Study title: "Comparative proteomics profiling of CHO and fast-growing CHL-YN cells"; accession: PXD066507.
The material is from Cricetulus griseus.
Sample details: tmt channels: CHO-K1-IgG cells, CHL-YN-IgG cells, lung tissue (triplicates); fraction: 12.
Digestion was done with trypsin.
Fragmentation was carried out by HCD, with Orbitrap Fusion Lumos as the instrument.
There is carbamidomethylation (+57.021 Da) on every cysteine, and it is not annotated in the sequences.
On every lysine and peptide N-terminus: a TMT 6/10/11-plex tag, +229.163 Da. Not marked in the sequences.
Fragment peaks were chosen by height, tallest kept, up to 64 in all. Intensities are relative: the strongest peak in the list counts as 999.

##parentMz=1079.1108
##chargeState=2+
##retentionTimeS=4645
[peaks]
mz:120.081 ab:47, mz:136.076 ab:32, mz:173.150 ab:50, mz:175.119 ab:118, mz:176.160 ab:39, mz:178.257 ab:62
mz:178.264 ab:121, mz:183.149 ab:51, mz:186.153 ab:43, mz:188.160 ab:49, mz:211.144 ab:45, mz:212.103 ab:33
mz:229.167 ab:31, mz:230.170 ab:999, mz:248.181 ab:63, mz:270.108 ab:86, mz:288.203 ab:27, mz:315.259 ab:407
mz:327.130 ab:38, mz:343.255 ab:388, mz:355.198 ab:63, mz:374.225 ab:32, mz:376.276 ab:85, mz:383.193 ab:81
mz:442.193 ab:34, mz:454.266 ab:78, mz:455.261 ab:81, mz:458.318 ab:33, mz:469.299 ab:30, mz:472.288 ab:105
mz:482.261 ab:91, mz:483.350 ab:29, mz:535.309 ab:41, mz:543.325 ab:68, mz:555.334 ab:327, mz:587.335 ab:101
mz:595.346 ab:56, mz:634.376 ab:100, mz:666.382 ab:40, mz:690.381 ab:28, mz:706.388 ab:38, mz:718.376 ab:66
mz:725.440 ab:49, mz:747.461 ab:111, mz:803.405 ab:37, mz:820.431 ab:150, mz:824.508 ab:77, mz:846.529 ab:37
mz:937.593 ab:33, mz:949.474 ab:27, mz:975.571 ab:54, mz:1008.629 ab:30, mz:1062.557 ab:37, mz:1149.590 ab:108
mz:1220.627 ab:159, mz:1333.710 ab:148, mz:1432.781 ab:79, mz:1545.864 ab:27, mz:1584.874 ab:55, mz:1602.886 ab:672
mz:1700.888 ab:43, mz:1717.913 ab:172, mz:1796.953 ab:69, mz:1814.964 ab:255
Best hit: LPN(deam)GLVIASLENYAPLSR
Chance of being right: 0.99
Modifications: deamidation on N3 | Elemental formula: C95[13C]4H162N23[15N]O29 | Calculated monoisotopic mass: 2156.2044 Da | Precursor mass error: +1.2 ppm | Share of listed intensity explained: 77% | Bonds covered: 15 of 17 | Protein: Cytochrome b-c1 complex subunit 2, mitochondrial (LOC100750822, G3IGA2) | Position in protein: 43-60 | Organism: Cricetulus griseus
Labelled peaks:
y1+: 175.119
y4+: 472.288
y5+: 543.325
y6+: 706.388
y7+: 820.431
y8+: 949.474
y9+: 1062.557
y10+: 1149.590
y11+: 1220.627
y12+: 1333.710
y13+: 1432.781
y14+: 1545.864
y15+: 1602.886
y16+: 1717.913
y17+: 1814.964
b1+: 343.255
b3+: 555.334
b5+: 725.440
b6+: 824.508
b7+: 937.593
b8+: 1008.629
y4-NH3+: 455.261
y7-NH3+: 803.405
y15-H2O+: 1584.874
y16-NH3+: 1700.888
y17-H2O+: 1796.953
a1+: 315.259
internal-PL-CO: 183.149
internal-PL: 211.144
internal-PN(deam)G: 270.108
internal-PN(deam)GL: 383.193
internal-PN(deam)GLV: 482.261
internal-PN(deam)GLVI: 595.346
immonium Y: 136.076
tag ion: 230.170